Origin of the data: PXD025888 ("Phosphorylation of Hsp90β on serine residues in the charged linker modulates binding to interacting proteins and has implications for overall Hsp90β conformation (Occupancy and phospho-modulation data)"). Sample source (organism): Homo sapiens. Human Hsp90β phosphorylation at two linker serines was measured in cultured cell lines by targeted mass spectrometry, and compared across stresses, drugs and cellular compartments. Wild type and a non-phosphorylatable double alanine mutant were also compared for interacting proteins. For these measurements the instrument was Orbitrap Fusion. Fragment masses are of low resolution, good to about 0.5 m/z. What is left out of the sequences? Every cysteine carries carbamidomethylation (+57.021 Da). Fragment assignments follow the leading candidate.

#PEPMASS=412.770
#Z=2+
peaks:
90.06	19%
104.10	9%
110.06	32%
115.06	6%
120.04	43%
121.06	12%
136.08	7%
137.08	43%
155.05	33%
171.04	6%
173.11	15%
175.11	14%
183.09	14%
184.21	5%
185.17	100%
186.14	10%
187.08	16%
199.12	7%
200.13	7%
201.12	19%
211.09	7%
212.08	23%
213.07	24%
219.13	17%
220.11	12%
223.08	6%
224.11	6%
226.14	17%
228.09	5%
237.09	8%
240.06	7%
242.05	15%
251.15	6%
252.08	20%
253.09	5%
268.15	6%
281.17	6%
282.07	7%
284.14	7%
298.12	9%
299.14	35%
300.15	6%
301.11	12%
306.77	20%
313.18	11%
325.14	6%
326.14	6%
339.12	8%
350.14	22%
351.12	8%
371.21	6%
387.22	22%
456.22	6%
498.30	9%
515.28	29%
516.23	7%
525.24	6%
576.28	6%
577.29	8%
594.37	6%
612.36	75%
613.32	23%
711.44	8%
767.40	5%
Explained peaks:
155.05  y1+ +K(+8)
212.08  y2+ +G
325.14  y3+ +L
525.24  y5+ +IS
612.36  y6+ +S
306.77  y6++
711.44  y7+ +V
213.07  b2+ +IV
300.15  b3+ +S
137.08  y1-H2O+
594.37  y6-H2O+
282.07  b3-H2O+
185.17  a2+
First choice: IVSISLGK(+8) (fairly confident)
Modified residues: a heavy SILAC label on K8
Matched intensity: 37%
Neutral mass: 823.525 Da
Order not fixed by the main ion series: I4-S5